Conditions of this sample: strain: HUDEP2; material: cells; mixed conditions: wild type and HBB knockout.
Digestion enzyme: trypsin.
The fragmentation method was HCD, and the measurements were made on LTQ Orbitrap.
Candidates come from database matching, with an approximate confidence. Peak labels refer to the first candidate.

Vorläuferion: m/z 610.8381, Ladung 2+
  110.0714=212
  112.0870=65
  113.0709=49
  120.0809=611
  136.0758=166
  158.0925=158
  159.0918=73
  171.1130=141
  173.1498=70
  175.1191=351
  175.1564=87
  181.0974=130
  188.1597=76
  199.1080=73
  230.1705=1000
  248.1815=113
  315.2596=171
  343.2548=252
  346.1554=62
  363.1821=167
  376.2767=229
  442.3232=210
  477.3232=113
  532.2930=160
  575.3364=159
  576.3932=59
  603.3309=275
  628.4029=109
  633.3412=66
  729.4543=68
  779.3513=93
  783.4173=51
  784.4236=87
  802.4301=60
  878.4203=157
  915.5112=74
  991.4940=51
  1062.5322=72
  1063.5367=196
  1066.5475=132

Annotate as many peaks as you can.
{"y1 +R": 175.1191, "y3 +GM": 363.1821, "y6 +WTE": 779.3513, "y7 +V": 878.4203, "b1 +(+229.16)-I": 343.2548, "b2 +V": 442.3232, "b3 +W": 628.4029, "b4 +T": 729.4543, "b6 +EG": 915.5112, "y1-NH3": 158.0925, "y3-NH3": 346.1554, "a1": 315.2596, "imm R-NH3": 112.0870, "imm W": 159.0918, "cleaved tag": 230.1705}

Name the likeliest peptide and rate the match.
(+229.16)-IVWTEGMR
Est. probability: 99%
Not ruled out: n/a

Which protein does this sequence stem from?
Midasin (MDN1, Q9NU22), residues 1363 to 1370.